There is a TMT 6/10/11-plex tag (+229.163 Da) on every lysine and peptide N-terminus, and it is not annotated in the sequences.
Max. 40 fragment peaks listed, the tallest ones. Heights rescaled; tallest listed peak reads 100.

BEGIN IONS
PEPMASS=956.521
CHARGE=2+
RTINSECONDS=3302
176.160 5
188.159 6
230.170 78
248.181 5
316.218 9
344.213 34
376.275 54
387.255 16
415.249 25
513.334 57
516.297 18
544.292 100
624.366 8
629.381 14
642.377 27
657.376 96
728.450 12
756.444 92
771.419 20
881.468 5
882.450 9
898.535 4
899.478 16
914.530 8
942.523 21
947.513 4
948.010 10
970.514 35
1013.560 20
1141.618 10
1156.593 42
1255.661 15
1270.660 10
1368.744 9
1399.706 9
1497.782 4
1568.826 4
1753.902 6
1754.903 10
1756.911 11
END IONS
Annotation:
m/z 376.275: y1
m/z 513.334: y2
m/z 642.377: y3
m/z 771.419: y4
m/z 899.478: y5
m/z 970.514: y6
m/z 1156.593: y7
m/z 1255.661: y8
m/z 1368.744: y9
m/z 1497.782: y10
m/z 1568.826: y11
m/z 344.213: b1
m/z 415.249: b2
m/z 544.292: b3
m/z 657.376: b4
m/z 756.444: b5
m/z 942.523: b6
m/z 1013.560: b7
m/z 1141.618: b8
m/z 1270.660: b9
m/z 1399.706: b10
m/z 624.366: y3-H2O
m/z 881.468: y5-H2O
m/z 882.450: y5-NH3
m/z 316.218: a1
m/z 387.255: a2
m/z 516.297: a3
m/z 629.381: a4
m/z 728.450: a5
m/z 914.530: a6
m/z 947.513: precursor-H2O^2+
m/z 948.010: precursor-NH3^2+
m/z 230.170: tag ion
Likeliest peptide: NAELVWAQEEHK
Estimated confidence: 0.99
Modifications: only the fixed ones
Explained intensity: 95%
Bonds covered: 11 of 11
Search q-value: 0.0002
Protein: 2-oxoglutarate dehydrogenase, mitochondrial (Ogdh1, A8JNU6)
Protein positions: 942-953

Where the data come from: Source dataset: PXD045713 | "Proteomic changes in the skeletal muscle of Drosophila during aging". The specimen is from Drosophila melanogaster. Recorded for this sample: run type: fraction series; strain: w1118; material: thorax (skeletal muscle), male; mixed conditions: age 1 week and 8 weeks; fraction: 12. Digestion protease: trypsin. Tandem mass spectra were obtained on Orbitrap Fusion by means of HCD fragmentation.